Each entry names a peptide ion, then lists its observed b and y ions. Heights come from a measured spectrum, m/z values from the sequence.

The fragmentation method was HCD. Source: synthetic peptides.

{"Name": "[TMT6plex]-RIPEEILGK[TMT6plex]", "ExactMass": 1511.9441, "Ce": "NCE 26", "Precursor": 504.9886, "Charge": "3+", "peakList": [[273.694, 11, "y3++"], [363.229, 27, "b4++"], [376.276, 14, "y1"], [427.750, 83, "b5++"], [433.297, 100, "y2"], [484.292, 58, "b6++"], [540.834, 84, "b7++"], [546.381, 55, "y3"], [569.345, 12, "b8++"], [659.465, 32, "y4"], [788.508, 11, "y5"], [854.493, 5, "b5"], [1014.603, 5, "y7"]]}

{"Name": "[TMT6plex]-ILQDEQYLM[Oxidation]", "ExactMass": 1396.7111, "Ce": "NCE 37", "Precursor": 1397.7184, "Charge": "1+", "peakList": [[166.053, 3, "y1"], [343.254, 69, "b1"], [456.338, 45, "b2"], [584.397, 29, "b3"], [699.424, 100, "b4"], [828.466, 55, "b5"], [956.525, 64, "b6"], [1119.588, 22, "b7"], [1232.672, 4, "b8"]]}

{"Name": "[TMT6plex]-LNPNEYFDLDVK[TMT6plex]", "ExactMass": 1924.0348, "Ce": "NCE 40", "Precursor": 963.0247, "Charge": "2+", "peakList": [[343.254, 81, "b1"], [376.276, 87, "y1"], [457.297, 81, "b2"], [475.344, 100, "y2"], [554.350, 9, "b3"], [590.371, 20, "y3"], [668.393, 15, "b4"], [703.455, 34, "y4"], [797.435, 26, "b5"], [818.482, 14, "y5"], [960.499, 11, "b6"], [965.551, 18, "y6"], [1107.567, 3, "b7"], [1128.614, 14, "y7"], [1222.594, 17, "b8"], [1257.656, 5, "y8"], [1450.705, 10, "b10"], [1468.752, 7, "y10"]]}

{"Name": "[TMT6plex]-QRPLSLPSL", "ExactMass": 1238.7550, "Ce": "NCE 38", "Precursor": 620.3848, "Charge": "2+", "peakList": [[132.102, 3, "y1"], [219.134, 24, "y2"], [316.187, 100, "y3"], [358.229, 8, "b1"], [362.737, 7, "b4++"], [406.253, 44, "b5++"], [429.271, 5, "y4"], [462.795, 44, "b6++"], [511.321, 36, "b7++"], [514.330, 12, "b2"], [554.837, 35, "b8++"], [724.467, 3, "b4"], [726.440, 2, "y7"], [811.499, 16, "b5"], [882.541, 4, "y8"], [924.583, 30, "b6"], [1108.668, 2, "b8"]]}

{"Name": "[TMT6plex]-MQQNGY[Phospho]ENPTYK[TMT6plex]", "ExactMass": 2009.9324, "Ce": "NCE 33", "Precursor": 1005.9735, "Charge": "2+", "peakList": [[361.211, 53, "b1"], [376.276, 100, "y1"], [489.269, 49, "b2"], [539.339, 51, "y2"], [617.328, 35, "b3"], [640.387, 9, "y3"], [731.371, 34, "b4"], [737.440, 100, "y4"], [788.392, 9, "b5"], [851.482, 30, "y5"], [980.525, 13, "y6"], [1031.422, 13, "b6"], [1160.464, 15, "b7"], [1274.507, 28, "b8"], [1280.576, 9, "y8"], [1394.619, 5, "y9"], [1635.671, 2, "b11"]]}